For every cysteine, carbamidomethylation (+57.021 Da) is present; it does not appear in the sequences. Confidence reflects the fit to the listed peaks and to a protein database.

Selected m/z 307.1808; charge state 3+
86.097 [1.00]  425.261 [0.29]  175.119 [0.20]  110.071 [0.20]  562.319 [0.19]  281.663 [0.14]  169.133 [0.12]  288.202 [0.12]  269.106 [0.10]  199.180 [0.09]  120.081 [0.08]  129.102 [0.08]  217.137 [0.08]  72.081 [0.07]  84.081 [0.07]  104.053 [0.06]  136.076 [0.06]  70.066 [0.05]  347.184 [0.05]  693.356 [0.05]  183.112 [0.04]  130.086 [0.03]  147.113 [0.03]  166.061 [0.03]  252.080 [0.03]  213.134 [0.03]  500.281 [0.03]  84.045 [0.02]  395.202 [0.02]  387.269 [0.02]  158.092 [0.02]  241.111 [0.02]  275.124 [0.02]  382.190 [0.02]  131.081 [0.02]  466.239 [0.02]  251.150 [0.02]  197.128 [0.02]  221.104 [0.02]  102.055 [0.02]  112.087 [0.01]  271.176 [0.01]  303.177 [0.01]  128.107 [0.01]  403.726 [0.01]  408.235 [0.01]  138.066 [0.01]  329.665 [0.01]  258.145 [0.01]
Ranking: {"LLMHHIR": "99%"}
PTMs: none
Chemical formula: C41H70N14O8S
Theoretical neutral mass: 918.5222 Da
Cleavages seen: 6 of 6
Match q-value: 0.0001
Source protein: Dynamin-1-like protein (Dnm1l, Q8K1M6)
Position in protein: 292-298
Taxon: Mus musculus
Observed mass: 918.521 Da
Identified fragments: 175.119 y1, 288.202 y2, 425.261 y3, 213.134 y3 2+, 562.319 y4, 281.663 y4 2+, 693.356 y5, 347.184 y5 2+, 403.726 y6 2+, 158.092 y1-NH3, 271.176 y2-NH3, 408.235 y3-NH3, 199.180 a2, 241.111 MH-CO internal, 251.150 HI internal, 269.106 MH internal, 275.124 HH internal, 382.190 LMH internal, 86.097 immonium L/I, 104.053 immonium M, 110.071 immonium H, 112.087 immonium R-NH3

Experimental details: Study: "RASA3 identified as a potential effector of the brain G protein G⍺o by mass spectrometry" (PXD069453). organism=Mus musculus. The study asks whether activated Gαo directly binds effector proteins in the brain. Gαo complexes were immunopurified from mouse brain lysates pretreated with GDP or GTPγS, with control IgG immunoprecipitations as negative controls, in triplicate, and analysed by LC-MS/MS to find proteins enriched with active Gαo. Sample conditions: material: whole brain lysate immunoprecipitate; treatment: control IgG IP; extract: gel plug in-gel tryptic digest. The sample was digested using trypsin. Data acquired on Q Exactive Plus.